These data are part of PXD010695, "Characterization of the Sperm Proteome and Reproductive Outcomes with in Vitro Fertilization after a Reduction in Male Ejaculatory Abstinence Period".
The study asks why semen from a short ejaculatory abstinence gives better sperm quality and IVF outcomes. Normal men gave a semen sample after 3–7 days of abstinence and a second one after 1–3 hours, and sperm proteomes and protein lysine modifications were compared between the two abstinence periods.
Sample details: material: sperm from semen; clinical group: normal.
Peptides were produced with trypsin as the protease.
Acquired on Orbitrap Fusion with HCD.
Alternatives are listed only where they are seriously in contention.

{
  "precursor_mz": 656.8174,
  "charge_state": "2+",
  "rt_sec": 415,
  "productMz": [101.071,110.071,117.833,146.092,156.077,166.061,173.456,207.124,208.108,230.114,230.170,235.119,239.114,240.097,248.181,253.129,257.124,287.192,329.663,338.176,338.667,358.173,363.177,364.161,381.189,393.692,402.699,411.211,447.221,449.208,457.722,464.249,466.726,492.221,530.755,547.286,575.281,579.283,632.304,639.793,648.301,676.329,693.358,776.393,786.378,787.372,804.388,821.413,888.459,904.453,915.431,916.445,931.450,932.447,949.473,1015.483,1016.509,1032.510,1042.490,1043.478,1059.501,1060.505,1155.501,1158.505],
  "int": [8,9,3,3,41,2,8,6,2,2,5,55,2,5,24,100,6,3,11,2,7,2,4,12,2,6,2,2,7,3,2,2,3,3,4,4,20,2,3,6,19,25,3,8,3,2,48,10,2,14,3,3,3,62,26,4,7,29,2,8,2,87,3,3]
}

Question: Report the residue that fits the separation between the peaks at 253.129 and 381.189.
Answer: A residue mass of 128.059, that of glutamine (Q), matches the observed gap of 128.060.

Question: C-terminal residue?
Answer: H, that is, histidine.

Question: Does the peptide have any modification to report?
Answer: Yes, this peptide carries a TMT 6/10/11-plex tag on the N-terminus and carbamidomethylation on C2.

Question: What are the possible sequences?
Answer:
#1 (tmt)-GC(cam)QTQQQPH (confidence 99%)

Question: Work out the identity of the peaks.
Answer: y2 at 253.129, b7 at 1060.505, b6 at 932.447, y2-H2O at 235.119, b5 at 804.388, y1 at 156.077, a7 at 1032.510, b4 at 676.329, b3 at 575.281, precursor-NH3²⁺ at 648.301, a6 at 904.453, y3-NH3 at 364.161, imm H at 110.071, imm Q at 101.071, a5 at 776.393, b7-NH3 at 1043.478, b2 at 447.221, internal QQ at 257.124, tag ion at 230.170, y3-H2O at 363.177, a3 at 547.286, b5-H2O at 786.378, y4-NH3 at 492.221, b1 at 287.192, y3 at 381.189, internal QT at 230.114, b7-H2O at 1042.490, internal QTQ at 358.173

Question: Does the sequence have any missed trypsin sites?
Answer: It has none.

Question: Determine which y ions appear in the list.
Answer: y1, y2 and y3.